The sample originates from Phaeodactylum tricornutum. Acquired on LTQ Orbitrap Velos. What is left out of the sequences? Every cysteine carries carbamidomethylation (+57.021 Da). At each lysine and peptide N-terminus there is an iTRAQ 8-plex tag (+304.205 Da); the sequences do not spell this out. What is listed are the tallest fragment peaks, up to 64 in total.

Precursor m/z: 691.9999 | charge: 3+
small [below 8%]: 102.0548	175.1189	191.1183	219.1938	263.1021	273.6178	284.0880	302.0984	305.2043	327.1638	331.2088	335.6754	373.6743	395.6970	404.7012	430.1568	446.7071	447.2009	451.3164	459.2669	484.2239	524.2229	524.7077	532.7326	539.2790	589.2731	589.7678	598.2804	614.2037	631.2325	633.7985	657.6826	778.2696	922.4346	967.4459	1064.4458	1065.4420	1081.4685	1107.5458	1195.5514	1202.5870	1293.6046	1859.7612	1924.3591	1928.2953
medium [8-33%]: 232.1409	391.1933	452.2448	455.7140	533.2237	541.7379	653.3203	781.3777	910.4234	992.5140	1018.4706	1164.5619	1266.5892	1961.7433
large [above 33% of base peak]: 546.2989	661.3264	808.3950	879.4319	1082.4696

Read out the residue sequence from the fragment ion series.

The neutral mass of the precursor (m/z 691.9999, 3+) is 2072.978 Da.

Reading from the C-terminal end, the y series starts at water plus a proton (19.018):
y1 175.1189: +156.1011 = R
y2 232.1409: +57.0220 = G
y3 331.2088: +99.0679 = V
y4 459.2669: +128.0581 = Q
y5 546.2989: +87.0320 = S
y6 661.3264: +115.0275 = D
y7 808.3950: +147.0686 = F
y8 879.4319: +71.0369 = A
y9 992.5140: +113.0821 = L/I
y10 1107.5458: +115.0318 = D
y11 1164.5619: +57.0161 = G
y12 1293.6046: +129.0427 = E
From the last y ion up to MH+: 780.38 = a gap (residues unknown)

For the b series, read from the N-terminus and start from a proton (1.007):
b1 452.2448: +451.2375 = M(+15.99) with the terminal +304.21
b2 539.2790: +87.0342 = S
b3 653.3203: +114.0413 = N
b4 781.3777: +128.0574 = Q
b5 910.4234: +129.0457 = E
b6 967.4459: +57.0225 = G
b7 1082.4696: +115.0237 = D
b8 1195.5514: +113.0818 = L/I
b9 1266.5892: +71.0378 = A

Match = M[Oxidation]SNQEGDLAFDSQVGR, mass (calc.) = 2072.974 Da. The steps do not tell L from I, so the letters chosen there are not shown by the ladders.

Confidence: 99%
Explained peaks: 808.3950 [y7], 1082.4696 [b7], 879.4319 [y8], 661.3264 [y6], 546.2989 [y5], 452.2448 [b1], 781.3777 [b4], 1164.5619 [y11], 992.5140 [y9], 653.3203 [b3], 1266.5892 [b9], 232.1409 [y2], 1018.4706 [b7-CH4SO], 910.4234 [b5], 1107.5458 [y10], 1065.4420 [b7-NH3], 331.2088 [y3], 1195.5514 [b8], 175.1189 [y1], 1293.6046 [y12], 284.0880 [EGD-H2O internal], 263.1021 [FD internal], 404.7012 [y7(2+)], 302.0984 [EGD internal], 459.2669 [y4], 967.4459 [b6], 539.2790 [b2], 102.0548 [imm. E], 1202.5870 [b9-CH4SO], 430.1568 [QEGD internal], 395.6970 [y7-H2O(2+)]